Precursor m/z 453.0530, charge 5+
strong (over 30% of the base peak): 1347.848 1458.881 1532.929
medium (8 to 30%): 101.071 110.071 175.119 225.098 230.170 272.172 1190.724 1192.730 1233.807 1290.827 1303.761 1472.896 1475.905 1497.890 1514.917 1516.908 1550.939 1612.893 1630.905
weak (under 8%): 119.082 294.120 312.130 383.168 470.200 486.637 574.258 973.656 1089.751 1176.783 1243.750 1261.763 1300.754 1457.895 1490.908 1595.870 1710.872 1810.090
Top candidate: ASSHSSQTQGGGSVTK(+229.16)K(+229.16)R (confidence 99%)
Calculated mass: 2260.2290 Da; Intensity explained: 55%; Bonds covered: 9 of 17; Neutral mass: 2260.229 Da; Order not fixed by the main ion series: A1-H4, S6-T8, V14-K17
Marked peaks: 175.119: y1, 1089.751: y5, 1176.783: y6, 1233.807: y7, 1290.827: y8, 1347.848: y9, 1475.905: y10, 383.168: b4, 470.200: b5, 973.656: y4-NH3, 1457.895: y10-H2O, 1458.881: y10-NH3, 225.098: SH internal, 294.120: SSH-H2O internal, 312.130: SSH internal, 101.071: Imm-Q, 110.071: Imm-H, 230.170: whole tag

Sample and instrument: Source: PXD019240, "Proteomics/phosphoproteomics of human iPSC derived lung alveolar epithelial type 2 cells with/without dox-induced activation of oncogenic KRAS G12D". The sample was sourced from Homo sapiens. Experimental condition: strain: iPSC line with NKX2-1 GFP and SFTPC tdTomato reporters; material: iPSC-derived alveolar epithelial type 2 cells; genotype: doxycycline-inducible KRAS G12D in AAVS1; extract: phosphopeptide enrichment; tmt mix: doxycycline vs vehicle. Protease: trypsin. The mass spectrometer was Q Exactive HF-X. Where isotope peaks gave a fragment's charge, it was converted to its singly charged m/z.